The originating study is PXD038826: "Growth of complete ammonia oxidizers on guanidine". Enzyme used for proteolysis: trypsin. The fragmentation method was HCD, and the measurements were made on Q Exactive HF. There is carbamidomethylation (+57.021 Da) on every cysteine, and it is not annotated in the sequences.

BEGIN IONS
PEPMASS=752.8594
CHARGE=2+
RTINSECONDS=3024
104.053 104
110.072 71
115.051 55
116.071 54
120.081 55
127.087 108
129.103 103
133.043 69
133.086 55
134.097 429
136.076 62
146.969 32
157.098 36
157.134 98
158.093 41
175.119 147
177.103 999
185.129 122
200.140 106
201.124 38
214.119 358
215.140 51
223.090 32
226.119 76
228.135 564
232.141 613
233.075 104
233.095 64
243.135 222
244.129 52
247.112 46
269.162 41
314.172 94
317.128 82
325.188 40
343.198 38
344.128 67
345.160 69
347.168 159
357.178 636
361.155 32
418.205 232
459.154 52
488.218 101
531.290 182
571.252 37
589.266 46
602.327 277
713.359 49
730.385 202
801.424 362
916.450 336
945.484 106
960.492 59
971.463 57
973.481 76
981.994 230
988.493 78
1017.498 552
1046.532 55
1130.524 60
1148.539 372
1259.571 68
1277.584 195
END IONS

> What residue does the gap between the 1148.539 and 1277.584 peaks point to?
Gap: 129.045 | Match: glutamate (E) | Residue mass: 129.043

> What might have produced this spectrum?
1. [+43.0058]-AIEMTDAQALADGR - 85%

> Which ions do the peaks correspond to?
ion	m/z
immonium M	104.05
b(1)+	115.05
int. AL-CO	157.13
y(1)-NH3+	158.09
y(1)+	175.12
int. AL	185.13
a(2)+	200.14
int. IE-CO	215.14
b(2)+	228.14
y(2)+	232.14
int. MT	233.10
int. IE	243.14
y(3)+	347.17
b(3)+	357.18
y(4)+	418.21
b(4)+	488.22
y(5)+	531.29
b(5)-H2O+	571.25
b(5)+	589.27
y(6)+	602.33
y(7)-NH3+	713.36
y(7)+	730.39
y(8)+	801.42
y(9)+	916.45
y(10)+	1017.50
y(11)-H2O+	1130.52
y(11)+	1148.54
y(12)-H2O+	1259.57
y(12)+	1277.58

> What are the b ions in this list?
b1, b2, b3, b4 and b5.

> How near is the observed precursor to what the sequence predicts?
From the calculated m/z, 752.8567, an error of +3.6 ppm follows.

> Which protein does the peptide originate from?
Putative Peptidase S49, signal peptide peptidase SppA (NITINOP_1293, A0A0S4KP95), residues 211 to 224.